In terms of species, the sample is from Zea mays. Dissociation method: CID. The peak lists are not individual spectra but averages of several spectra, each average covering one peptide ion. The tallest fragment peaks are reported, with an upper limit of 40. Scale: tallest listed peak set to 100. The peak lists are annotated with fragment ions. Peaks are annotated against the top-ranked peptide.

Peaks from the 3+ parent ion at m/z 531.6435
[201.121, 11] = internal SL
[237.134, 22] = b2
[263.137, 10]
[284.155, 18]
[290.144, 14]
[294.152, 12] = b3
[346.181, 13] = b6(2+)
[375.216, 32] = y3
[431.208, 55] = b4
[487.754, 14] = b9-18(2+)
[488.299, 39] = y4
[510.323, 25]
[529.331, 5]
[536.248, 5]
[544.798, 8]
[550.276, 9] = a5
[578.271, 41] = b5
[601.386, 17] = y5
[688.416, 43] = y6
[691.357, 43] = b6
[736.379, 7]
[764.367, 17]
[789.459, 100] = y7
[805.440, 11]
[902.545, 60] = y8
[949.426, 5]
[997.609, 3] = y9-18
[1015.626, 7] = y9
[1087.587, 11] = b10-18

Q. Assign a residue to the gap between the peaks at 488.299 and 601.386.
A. A difference of 113.087 is observed; it matches leucine or isoleucine (L/I), residue mass 113.084.

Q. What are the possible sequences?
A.
1. HVGHFLLTSLLLDK, confident, 99%

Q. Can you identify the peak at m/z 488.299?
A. The ion y4 gives the peak at m/z 488.299; it corresponds to the last 4 residues (LLDK), charge 1+.